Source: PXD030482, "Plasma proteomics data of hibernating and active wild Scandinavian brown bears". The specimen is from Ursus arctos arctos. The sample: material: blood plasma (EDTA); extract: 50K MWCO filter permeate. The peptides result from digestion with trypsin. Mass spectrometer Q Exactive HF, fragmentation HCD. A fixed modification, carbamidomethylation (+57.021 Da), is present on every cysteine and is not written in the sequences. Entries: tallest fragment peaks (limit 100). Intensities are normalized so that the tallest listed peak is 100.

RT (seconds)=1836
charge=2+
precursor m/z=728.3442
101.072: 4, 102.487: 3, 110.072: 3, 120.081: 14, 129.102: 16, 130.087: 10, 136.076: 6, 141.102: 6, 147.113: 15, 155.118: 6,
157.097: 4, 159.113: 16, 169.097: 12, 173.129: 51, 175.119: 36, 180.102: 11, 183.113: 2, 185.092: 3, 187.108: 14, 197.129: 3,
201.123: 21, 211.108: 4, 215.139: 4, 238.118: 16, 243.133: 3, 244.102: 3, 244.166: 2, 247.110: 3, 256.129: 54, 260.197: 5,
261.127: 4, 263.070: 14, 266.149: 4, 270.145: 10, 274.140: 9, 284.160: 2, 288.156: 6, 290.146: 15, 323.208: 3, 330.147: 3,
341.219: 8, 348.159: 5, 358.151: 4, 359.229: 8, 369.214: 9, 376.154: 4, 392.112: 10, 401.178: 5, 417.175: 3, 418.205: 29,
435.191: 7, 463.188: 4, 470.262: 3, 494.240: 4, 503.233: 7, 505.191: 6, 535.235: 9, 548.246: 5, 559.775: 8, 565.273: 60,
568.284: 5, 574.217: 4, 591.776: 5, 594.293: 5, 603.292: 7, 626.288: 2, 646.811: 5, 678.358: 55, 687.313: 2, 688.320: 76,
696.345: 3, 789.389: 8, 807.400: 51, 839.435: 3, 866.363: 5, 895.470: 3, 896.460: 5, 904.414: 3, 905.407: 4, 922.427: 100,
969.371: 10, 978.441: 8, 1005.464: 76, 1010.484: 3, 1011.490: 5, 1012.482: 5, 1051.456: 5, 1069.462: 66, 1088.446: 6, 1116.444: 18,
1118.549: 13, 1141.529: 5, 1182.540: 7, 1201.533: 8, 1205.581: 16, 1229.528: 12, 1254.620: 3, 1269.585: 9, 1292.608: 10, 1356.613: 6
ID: VSSIM(ox)DELFQDR
Reliability: 0.99
Also possible: none in contention
Modified residues: oxidation on M5; Error: +1.9 ppm; Matched intensity: 71%; Backbone bonds with an ion: 11 of 11; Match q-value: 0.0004; Precursor neutral mass: 1454.674 Da; Residues whose order the peaks leave open: none
Fragment ions: 922.43 y(7) | 1005.46 y(8)-64 | 1069.46 y(8) | 565.27 y(4) | 678.36 y(5) | 256.13 b(3)-18 | 807.40 y(6) | 173.13 int SI-28 | 175.12 y(1) | 418.21 y(3) | 201.12 int SI | 159.11 a(2) | 1205.58 y(10)-64 | 290.15 y(2) | 263.07 int M(ox)D | 187.11 b(2) | 120.08 Imm-F | 1118.55 y(9)-64 | 169.10 b(2)-18 | 392.11 int M(ox)DE | 270.15 int SSI-18 | 1292.61 y(11)-64 | 535.24 y(8)^2 | 1269.59 y(10) | 369.21 b(4)-18 | 274.14 b(3) | 559.78 y(9)-64^2 | 789.39 y(6)-18 | 1182.54 y(9) | 435.19 int SSIM(ox) | 503.23 y(8)-64^2 | 1356.61 y(11) | 288.16 int SSI | 348.16 int SIM(ox) | 591.78 y(9)^2 | 401.18 y(3)-17 | 548.25 y(4)-17 | 1051.46 y(8)-18 | 376.15 int IM(ox)D | 261.13 int IM(ox) | 101.07 Imm-Q | 215.14 int EL-28 | 463.19 int SIM(ox)D | 905.41 y(7)-17 | 904.41 y(7)-18 | 330.15 int SIM(ox)-18 | 243.13 int EL | 470.26 b(5)-64 | 696.35 prec-64^2 | 626.29 y(10)-18^2 | 183.11 int SI-18